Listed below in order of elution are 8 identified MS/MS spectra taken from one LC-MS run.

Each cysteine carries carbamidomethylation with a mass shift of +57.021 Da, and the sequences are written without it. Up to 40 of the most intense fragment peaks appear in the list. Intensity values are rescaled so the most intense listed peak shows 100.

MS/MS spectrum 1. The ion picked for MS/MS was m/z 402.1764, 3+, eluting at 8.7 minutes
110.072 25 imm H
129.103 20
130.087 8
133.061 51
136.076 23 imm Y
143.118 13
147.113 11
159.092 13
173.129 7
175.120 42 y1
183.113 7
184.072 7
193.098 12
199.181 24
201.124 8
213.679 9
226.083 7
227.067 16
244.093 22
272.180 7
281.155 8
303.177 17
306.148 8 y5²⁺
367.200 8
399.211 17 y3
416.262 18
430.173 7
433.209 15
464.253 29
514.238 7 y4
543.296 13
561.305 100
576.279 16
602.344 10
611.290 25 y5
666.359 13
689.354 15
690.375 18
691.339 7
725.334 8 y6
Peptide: VCGYNPDSHR - near certain, 99%
PTMs: only the fixed ones
Calculated monoisotopic mass: 1203.5091 Da
Protein's organism: Danio rerio
Order not shown by the fragments: V1-Y4, S8-H9

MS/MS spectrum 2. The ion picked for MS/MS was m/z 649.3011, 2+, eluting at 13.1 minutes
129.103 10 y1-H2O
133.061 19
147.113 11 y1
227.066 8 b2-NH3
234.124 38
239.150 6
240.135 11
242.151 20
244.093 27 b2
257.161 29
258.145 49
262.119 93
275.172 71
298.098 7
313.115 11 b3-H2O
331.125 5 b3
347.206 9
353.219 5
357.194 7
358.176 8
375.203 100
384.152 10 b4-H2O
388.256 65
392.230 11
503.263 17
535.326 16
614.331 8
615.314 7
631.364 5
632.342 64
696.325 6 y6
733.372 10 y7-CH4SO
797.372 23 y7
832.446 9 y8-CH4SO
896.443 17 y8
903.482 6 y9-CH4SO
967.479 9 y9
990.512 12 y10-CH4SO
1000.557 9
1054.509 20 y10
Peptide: DQSAVTDM(ox)SSLK - near certain, 99%
PTMs: oxidation on M8
Calculated monoisotopic mass: 1296.5867 Da
Protein's organism: Danio rerio
Order not shown by the fragments: D1-Q2, D7-L11

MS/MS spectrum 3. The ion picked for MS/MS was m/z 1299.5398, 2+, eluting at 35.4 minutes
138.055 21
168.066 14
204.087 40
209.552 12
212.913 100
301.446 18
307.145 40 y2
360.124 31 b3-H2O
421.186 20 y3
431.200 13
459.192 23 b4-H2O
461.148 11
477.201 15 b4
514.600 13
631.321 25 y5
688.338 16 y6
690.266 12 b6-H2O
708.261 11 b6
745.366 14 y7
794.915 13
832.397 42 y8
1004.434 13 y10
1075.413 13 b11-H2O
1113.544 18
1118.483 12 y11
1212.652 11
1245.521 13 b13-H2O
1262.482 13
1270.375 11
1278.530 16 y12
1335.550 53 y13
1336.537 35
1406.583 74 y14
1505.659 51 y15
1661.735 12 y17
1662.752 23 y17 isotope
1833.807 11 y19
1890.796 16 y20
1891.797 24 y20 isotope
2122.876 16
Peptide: ETM(ox)VCAGGDGVVAGCNGDSGGPLNCK - near certain, 99%
PTMs: oxidation on M3
Calculated monoisotopic mass: 2597.0615 Da
Protein's organism: Danio rerio
Order not shown by the fragments: E1-V4, C5-A6, G8-D9, G10-V11, G17-D18, P22-L23, C25-K26

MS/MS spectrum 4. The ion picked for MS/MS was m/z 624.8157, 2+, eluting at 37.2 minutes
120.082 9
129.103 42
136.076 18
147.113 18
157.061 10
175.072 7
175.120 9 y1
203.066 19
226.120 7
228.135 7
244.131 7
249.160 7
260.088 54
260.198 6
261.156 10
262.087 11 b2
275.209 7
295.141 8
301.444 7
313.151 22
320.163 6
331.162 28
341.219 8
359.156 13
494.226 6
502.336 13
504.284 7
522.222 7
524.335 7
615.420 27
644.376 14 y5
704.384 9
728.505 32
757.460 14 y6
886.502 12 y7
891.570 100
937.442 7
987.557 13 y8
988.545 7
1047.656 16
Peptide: M(ox)NTEINEIIR - very likely, 90%
PTMs: oxidation on M1
Calculated monoisotopic mass: 1247.6180 Da
Protein's organism: Danio rerio
Order not shown by the fragments: M1-N2, N6-I9

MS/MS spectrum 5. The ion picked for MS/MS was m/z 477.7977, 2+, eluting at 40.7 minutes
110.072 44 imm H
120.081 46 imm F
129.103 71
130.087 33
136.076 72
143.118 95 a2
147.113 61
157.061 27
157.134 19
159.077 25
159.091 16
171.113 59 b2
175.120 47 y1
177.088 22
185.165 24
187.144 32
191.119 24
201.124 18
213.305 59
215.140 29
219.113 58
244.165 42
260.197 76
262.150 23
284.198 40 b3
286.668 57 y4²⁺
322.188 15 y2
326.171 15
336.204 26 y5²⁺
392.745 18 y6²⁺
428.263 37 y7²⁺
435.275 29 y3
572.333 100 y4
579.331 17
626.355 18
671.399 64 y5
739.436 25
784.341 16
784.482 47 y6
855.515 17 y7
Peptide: VALVHIFR - near certain, 99%
PTMs: none
Calculated monoisotopic mass: 953.5811 Da
Protein's organism: Danio rerio
Order not shown by the fragments: none

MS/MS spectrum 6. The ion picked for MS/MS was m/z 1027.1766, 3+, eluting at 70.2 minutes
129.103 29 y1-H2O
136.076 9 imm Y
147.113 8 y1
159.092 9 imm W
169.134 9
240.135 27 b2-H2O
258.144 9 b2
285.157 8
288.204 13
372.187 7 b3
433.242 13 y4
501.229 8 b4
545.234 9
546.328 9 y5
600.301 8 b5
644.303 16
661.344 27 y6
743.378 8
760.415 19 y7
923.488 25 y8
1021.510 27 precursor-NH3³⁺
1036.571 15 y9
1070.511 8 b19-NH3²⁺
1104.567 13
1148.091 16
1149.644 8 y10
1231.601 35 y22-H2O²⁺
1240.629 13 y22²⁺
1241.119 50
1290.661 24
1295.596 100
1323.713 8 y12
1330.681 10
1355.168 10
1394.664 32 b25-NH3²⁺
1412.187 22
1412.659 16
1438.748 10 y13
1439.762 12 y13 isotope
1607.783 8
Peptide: EKNEVGESPVWEEKDSSLLYVDITGQK - near certain, 99%
PTMs: none
Calculated monoisotopic mass: 3078.5033 Da
Protein's organism: Danio rerio
Order not shown by the fragments: E1-K2, G6-K14, T24-Q26

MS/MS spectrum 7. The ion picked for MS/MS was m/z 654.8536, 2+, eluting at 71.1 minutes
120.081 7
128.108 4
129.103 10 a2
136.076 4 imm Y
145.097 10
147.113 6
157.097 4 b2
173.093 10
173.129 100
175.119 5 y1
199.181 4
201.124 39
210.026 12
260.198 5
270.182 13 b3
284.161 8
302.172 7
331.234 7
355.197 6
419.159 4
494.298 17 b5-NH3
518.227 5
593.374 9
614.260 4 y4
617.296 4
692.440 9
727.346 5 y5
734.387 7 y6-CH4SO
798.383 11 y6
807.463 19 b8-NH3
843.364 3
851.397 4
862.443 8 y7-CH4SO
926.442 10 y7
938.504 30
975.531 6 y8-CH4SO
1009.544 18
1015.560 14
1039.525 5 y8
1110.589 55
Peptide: GVILQALEM(ox)YR - near certain, 99%
PTMs: oxidation on M9
Calculated monoisotopic mass: 1307.6908 Da
Protein's organism: Danio rerio
Order not shown by the fragments: G1-V2, E8-Y10

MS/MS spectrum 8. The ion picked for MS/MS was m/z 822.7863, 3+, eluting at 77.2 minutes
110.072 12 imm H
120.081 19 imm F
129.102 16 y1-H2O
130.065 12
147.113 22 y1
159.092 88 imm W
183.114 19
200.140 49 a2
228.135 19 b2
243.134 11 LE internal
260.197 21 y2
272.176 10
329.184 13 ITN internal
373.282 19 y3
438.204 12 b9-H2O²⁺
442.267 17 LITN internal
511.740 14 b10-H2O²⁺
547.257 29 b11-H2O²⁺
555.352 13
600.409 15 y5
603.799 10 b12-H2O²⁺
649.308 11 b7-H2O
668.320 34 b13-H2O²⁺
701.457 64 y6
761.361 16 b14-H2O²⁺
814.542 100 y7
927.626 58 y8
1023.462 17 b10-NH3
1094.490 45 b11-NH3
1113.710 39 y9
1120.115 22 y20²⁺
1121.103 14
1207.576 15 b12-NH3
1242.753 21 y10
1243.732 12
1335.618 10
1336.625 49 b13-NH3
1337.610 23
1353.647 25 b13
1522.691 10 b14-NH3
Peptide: QVGGTSHPEFALEWLITNIILK - very likely, 90%
PTMs: none
Calculated monoisotopic mass: 2465.3318 Da
Protein's organism: Danio rerio
Order not shown by the fragments: Q1-V2, G3-L12, N18-I19

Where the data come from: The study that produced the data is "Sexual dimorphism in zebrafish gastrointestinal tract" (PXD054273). The material is from Danio rerio. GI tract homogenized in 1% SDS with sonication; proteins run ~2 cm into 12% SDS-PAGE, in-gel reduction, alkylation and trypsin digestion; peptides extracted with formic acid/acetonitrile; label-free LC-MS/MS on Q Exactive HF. Sample conditions: material: gastrointestinal tract. Enzyme used for proteolysis: trypsin. Fragment spectra were generated by HCD and measured on Q Exactive HF.